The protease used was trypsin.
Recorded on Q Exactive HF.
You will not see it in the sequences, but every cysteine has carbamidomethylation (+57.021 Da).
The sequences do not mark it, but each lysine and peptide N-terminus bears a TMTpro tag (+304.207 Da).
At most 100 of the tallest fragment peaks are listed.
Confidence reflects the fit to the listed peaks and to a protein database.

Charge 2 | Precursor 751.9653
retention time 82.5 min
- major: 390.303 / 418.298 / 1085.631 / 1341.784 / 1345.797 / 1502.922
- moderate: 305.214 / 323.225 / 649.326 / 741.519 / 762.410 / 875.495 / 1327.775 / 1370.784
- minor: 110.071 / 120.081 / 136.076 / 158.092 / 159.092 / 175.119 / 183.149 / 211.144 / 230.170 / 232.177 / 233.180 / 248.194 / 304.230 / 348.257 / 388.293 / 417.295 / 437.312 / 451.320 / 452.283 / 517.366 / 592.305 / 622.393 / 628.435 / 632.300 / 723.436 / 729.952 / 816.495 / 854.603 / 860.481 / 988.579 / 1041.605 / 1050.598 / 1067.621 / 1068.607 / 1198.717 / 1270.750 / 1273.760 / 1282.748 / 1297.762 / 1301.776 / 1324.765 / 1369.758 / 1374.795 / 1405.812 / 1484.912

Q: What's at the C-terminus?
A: That is arginine (R).

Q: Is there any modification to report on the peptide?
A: No reportable modification.

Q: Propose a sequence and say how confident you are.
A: IPLLIGGATTSR (high, 99%)

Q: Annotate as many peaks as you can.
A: 158.092 y1-NH3, 175.119 y1, 183.149 int. PL-CO, 211.144 int. PL, 305.214 intact tag, 390.303 a1, 418.298 b1, 437.312 int. PLLI, 592.305 y6, 628.435 b3, 632.300 y7-NH3, 649.326 y7, 741.519 b4, 762.410 y8, 854.603 b5, 875.495 y9, 988.579 y10, 1067.621 y11-H2O, 1068.607 y11-NH3, 1085.631 y11, 1502.922 p

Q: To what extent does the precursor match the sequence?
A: Using the theoretical m/z of 751.9649, one obtains an error of +0.5 ppm.

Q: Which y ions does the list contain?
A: y1, y6, y7, y8, y9, y10 and y11.